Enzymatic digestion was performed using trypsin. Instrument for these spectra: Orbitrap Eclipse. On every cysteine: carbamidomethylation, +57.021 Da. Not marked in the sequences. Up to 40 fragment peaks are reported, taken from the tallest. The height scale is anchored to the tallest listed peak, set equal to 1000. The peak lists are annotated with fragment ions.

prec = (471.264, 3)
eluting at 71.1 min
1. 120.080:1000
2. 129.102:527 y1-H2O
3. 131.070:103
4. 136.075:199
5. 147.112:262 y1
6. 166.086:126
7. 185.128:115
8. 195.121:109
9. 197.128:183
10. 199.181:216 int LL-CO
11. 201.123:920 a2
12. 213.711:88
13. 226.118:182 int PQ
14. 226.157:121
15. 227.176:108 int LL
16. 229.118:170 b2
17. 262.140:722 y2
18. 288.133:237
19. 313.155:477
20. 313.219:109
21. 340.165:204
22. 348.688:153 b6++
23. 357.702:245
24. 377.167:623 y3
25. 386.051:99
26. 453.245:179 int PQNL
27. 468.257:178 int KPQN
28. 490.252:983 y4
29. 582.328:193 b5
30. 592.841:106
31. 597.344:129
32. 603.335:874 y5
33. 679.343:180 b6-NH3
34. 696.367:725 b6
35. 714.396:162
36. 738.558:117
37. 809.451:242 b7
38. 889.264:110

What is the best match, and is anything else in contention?
DLKPQNLLIDDK
Reliability: 99%

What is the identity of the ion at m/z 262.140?
You are looking at y2 at m/z 262.140, which corresponds to the last 2 residues (DK), charge 1+.